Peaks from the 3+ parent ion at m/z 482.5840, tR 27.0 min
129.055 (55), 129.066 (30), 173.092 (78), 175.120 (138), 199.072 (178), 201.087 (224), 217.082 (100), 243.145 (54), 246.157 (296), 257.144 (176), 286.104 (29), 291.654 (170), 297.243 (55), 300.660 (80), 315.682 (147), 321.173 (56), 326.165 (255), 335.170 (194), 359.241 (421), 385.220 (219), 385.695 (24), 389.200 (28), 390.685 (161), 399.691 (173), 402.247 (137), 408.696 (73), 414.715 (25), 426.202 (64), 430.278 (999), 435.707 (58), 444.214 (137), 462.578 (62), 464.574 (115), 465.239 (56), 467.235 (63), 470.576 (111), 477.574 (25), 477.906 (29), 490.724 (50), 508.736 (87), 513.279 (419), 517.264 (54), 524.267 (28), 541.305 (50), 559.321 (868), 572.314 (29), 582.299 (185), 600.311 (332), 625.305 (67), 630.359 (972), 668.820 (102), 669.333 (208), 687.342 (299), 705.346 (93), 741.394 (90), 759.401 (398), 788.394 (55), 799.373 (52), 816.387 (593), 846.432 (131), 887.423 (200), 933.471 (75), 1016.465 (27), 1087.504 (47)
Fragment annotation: 173.092 (int(EA-CO)), 175.120 (y1+), 199.072 (int(SE-H2O)), 201.087 (int(EA)), 217.082 (int(SE)), 246.157 (y2+), 257.144 (b4++), 291.654 (b5-H2O++), 300.660 (b5++), 315.682 (y6++), 335.170 (b6-H2O++), 359.241 (y3+), 385.220 (b3+), 399.691 (b7-H2O++), 408.696 (b7++), 414.715 (y8-H2O++), 430.278 (y4+), 435.707 (b8-NH3++), 444.214 (b8++), 467.235 (y9++), 508.736 (b9++), 513.279 (b4+), 541.305 (y5-H2O+), 559.321 (y5+), 572.314 (a5+), 582.299 (b5-H2O+), 600.311 (b5+), 630.359 (y6+), 669.333 (b6-H2O+), 687.342 (b6+), 741.394 (y7-H2O+), 759.401 (y7+), 788.394 (a7+), 816.387 (b7+), 846.432 (y8+), 887.423 (b8+), 933.471 (y9+), 1016.465 (b9+), 1087.504 (b10+)
Peptide call: REVQSSEAEALAR, 0.99
Molecular formula: C58H100N20O23 | Intensity explained: 83% | Protein match: GTP-binding protein Di-Ras2 (DIRAS2, Q96HU8) | Neutral mass: 1444.730 Da

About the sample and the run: The origin of the sample is Homo sapiens. Peptides were fragmented with HCD.